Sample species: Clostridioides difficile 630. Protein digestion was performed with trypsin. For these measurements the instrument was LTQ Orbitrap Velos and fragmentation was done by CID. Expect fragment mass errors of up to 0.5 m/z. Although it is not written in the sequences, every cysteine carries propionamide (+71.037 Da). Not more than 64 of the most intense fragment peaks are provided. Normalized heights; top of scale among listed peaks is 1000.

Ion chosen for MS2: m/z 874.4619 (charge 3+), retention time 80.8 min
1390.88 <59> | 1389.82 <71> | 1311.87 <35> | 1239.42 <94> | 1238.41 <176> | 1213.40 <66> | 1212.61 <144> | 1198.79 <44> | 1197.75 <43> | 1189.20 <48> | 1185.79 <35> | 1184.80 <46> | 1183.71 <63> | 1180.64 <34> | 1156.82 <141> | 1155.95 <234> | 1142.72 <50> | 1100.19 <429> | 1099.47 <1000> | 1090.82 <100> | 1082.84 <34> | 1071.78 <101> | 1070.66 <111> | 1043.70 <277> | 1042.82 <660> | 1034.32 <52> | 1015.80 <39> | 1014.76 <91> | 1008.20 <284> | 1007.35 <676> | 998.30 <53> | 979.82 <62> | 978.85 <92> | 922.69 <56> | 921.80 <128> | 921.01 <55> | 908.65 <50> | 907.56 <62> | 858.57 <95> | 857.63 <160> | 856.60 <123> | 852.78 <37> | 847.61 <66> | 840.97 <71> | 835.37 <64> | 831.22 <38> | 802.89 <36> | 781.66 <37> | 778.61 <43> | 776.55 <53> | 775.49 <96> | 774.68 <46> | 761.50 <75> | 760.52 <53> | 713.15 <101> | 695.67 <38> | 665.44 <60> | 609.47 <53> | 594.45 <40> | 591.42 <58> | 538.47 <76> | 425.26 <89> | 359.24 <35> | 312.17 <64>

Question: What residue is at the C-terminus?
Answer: Residue: lysine (K).

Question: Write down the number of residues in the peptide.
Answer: The peptide has 24 residues.

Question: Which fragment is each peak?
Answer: b3 (312.17), b4 (425.26), b5 (538.47), b6-H2O (591.42), y5 (594.45), b6 (609.47), y6 (665.44), y12 2+ (713.15), y7-H2O (760.52), y7 (778.61), b8 (781.66), y8 (907.56), y16 2+ (921.01), y17 2+ (978.85), y18 2+ (1007.35), b19 2+ (1014.76), y19 2+ (1042.82), y9 (1070.66), y20 2+ (1099.47), y21 2+ (1155.95), y10 (1183.71), y10 13C (1184.80), b12 (1197.75), y22 2+ (1212.61), b23 2+ (1238.41), y11 (1311.87)

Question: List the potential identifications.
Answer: TPLIIAGDGDEDLKLYELANSFVK (secure, 99%)

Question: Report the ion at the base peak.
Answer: The peak at m/z 1099.47 is assigned to y20 2+, which represents the last 20 residues (IAGDGDEDLKLYELANSFVK), charge 2+.

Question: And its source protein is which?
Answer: Protein translocase subunit SecA 2 (secA2, Q183M9), residues 219 to 242.

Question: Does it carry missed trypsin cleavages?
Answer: 1 missed: after K14.